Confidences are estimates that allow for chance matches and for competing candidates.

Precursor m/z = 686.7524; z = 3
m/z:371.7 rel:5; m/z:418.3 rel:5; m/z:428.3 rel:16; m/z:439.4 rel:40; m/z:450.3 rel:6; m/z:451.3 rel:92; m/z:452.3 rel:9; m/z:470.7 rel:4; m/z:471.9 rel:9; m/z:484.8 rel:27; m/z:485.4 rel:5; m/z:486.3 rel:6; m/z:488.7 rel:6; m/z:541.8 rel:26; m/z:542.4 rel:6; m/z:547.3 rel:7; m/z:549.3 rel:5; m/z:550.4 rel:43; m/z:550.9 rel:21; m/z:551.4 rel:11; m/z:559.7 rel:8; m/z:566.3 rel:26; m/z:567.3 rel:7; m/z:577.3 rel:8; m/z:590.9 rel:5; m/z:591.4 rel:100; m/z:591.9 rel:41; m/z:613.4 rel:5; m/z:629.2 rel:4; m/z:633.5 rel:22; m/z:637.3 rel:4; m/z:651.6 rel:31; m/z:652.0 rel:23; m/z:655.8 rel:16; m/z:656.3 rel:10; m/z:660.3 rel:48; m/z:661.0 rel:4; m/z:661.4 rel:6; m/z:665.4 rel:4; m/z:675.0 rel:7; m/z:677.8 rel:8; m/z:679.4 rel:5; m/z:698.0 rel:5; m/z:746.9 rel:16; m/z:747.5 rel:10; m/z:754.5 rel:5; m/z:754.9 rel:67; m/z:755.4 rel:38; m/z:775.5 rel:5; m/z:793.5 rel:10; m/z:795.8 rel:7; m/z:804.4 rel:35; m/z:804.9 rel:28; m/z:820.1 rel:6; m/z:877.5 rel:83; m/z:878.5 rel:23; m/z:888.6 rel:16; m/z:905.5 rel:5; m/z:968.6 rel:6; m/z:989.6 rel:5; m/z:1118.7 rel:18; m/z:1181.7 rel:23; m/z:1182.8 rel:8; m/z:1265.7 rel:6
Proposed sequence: (tmtpro)-LPQVLINVPDVDK(tmtpro) (0.99)
Modifications: a TMTpro tag on the N-terminus and a TMTpro tag on K13
Molecular formula: C82[13C]14H162N18[15N]4O26
Monoisotopic mass: 2057.2382 Da
Mass error: -1.4 ppm
Matched intensity: 48%
Source protein: Phosphoglucosamine mutase (glmM, A0A291QEC1)
Taxon: Streptomyces formicae
Observed mass: 2057.235 Da
Stretches of unproven order: P2-L5, P9-D10
Marked peaks: b8²⁺ 591.4, y1 451.3, y5 877.5, y5²⁺ 439.4, b12²⁺ 804.4, b6²⁺ 484.8, b7²⁺ 541.8, y2 566.3, b8 1181.7, y5 iso1 878.5, b11²⁺ 746.9, b5²⁺ 428.3, y1 iso1 452.3, b8 iso1 1182.8, y2 iso1 567.3, y6²⁺ 488.7, b6 968.6, y2-NH3 549.3, b1 418.3, y3 665.4

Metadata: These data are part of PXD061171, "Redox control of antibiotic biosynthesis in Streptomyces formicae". The material is from Streptomyces formicae. Conditions of this sample: material: whole-cell biomass; medium: SFM agar; time: 5 days growth. Protein cleavage by trypsin. Recorded with CID fragmentation (instrument: Orbitrap Eclipse). Expect fragment mass errors of up to 0.5 m/z.